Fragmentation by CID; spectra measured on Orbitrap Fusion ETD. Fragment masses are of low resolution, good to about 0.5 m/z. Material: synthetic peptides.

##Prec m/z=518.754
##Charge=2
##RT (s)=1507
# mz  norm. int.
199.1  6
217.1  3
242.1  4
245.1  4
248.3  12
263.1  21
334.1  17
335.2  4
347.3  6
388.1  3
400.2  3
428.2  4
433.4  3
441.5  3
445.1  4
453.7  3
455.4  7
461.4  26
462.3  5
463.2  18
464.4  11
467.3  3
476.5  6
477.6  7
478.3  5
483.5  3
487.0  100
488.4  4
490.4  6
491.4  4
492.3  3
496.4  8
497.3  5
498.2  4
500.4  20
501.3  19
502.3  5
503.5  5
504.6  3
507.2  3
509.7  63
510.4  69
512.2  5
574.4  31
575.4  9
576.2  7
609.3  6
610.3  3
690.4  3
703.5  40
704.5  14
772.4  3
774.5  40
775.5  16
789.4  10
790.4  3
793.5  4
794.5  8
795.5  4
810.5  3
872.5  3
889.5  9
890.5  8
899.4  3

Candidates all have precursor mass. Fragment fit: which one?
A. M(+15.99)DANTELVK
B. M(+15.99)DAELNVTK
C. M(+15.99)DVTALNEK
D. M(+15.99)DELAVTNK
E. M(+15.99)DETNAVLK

The answer is B, M(+15.99)DAELNVTK. The counts of b and y ions that match are 10 for A, 16 for B, 9 for C, 8 for D and 6 for E.

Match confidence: 99%
Fragment annotation:
y2 248.3
y3 347.3
y4 461.4
y5 574.4
y6 703.5
y7 774.5
y8 889.5
b2 263.1
b3 334.1
b4 463.2
b6 690.4
b7 789.4
b8 890.5
b2-H2O 245.1
b7-NH3 772.4
parent-H2O++ 509.7
y4 iso1 462.3
y5 iso1 575.4
y6 iso1 704.5
y7 iso1 775.5
b7 iso1 790.4